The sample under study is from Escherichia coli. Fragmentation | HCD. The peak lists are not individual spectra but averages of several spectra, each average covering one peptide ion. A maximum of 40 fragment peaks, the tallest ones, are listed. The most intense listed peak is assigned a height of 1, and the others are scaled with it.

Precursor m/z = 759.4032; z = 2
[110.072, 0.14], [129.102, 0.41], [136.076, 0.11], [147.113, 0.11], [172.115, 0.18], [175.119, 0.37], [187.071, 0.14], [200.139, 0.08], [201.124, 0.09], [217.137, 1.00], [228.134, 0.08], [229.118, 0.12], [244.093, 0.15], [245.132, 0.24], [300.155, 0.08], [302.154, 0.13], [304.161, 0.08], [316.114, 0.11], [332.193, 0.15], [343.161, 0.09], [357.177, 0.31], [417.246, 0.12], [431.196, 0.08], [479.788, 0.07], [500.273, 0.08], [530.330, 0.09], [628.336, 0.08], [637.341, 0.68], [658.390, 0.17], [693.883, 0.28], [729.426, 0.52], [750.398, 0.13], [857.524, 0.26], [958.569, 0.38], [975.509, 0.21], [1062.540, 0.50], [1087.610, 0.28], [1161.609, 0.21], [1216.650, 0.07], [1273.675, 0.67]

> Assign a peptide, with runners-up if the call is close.
MIGEETKAQILER (prob. 99%)

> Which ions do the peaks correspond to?
175.119 (y_1), 187.071 (internal GE), 200.139 (internal KA), 217.137 (a_2), 245.132 (b_2), 300.155 (internal IGE), 302.154 (b_3), 304.161 (y_2), 316.114 (internal GEE), 417.246 (y_3), 431.196 (b_4), 479.788 (y_8²⁺), 530.330 (y_4), 628.336 (y_11-H2O²⁺), 637.341 (y_11²⁺), 658.390 (y_5), 693.883 (y_12²⁺), 729.426 (y_6), 750.398 (parent-H2O²⁺), 857.524 (y_7), 958.569 (y_8), 1087.610 (y_9), 1216.650 (y_10), 1273.675 (y_11)

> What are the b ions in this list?
b2, b3 and b4.

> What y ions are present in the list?
y1, y2, y3, y4, y5, y6, y7, y8, y9, y10, y11 and y12.